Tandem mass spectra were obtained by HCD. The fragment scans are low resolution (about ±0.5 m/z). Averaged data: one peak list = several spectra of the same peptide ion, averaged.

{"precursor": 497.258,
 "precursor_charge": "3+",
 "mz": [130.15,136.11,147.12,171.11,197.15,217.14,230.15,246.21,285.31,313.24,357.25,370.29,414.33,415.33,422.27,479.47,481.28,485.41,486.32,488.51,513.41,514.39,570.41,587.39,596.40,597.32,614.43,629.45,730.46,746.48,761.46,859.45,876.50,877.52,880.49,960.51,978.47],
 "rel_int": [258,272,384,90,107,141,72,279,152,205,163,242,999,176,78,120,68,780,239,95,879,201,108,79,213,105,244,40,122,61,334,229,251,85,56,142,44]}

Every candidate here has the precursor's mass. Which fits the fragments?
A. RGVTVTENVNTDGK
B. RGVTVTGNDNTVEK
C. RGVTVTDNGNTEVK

C. Matched b and y ion counts: 6 for A, 6 for B and 9 for C.

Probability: 0.99
Peaks accounted for:
| m/z | ion |
|---|---|
| 130.15 | y1-NH3 |
| 147.12 | y1 |
| 197.15 | b2-NH3 |
| 246.21 | y2 |
| 285.31 | a3 |
| 313.24 | b3 |
| 357.25 | y3-H2O |
| 414.33 | b4 |
| 415.33 | b4 iso1 |
| 422.27 | b8++ |
| 485.41 | a5 |
| 513.41 | b5 |
| 514.39 | b5 iso1 |
| 596.40 | b6-H2O |
| 597.32 | b6-H2O iso1 |
| 614.43 | b6 |
| 629.45 | y6-H2O |
| 761.46 | y7 |
| 859.45 | y8-NH3 |
| 876.50 | y8 |
| 877.52 | y8 iso1 |
| 960.51 | y9-NH3 |